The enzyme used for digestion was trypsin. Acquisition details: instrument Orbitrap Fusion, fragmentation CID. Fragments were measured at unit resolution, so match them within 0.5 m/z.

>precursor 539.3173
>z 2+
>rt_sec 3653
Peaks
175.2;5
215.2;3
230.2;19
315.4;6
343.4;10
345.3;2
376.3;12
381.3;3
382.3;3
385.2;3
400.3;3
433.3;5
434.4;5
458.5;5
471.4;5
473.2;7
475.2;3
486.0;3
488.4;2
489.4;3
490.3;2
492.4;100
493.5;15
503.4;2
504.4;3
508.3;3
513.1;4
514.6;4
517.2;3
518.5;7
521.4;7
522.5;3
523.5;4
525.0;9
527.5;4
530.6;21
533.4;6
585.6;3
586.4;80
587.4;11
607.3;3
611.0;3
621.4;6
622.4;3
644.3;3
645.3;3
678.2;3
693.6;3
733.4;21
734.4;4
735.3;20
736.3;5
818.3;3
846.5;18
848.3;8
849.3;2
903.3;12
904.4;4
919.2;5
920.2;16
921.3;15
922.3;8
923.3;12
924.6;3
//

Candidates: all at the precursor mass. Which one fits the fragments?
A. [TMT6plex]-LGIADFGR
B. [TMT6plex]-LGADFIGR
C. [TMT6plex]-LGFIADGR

Choose B, [TMT6plex]-LGADFIGR. b and y ions with a match: 8 for A, 13 for B and 7 for C.

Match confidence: 0.99
Assignments: 175.2 -> y1 | 345.3 -> y3 | 492.4 -> y4 | 607.3 -> y5 | 678.2 -> y6 | 735.3 -> y7 | 343.4 -> b1 | 400.3 -> b2 | 471.4 -> b3 | 586.4 -> b4 | 733.4 -> b5 | 846.5 -> b6 | 903.3 -> b7 | 215.2 -> y2-NH3 | 475.2 -> y4-NH3 | 382.3 -> b2-H2O | 315.4 -> a1 | 530.6 -> precursor-H2O²⁺ | 493.5 -> y4 isotope | 587.4 -> b4 isotope | 734.4 -> b5 isotope | 736.3 -> y7 isotope | 904.4 -> b7 isotope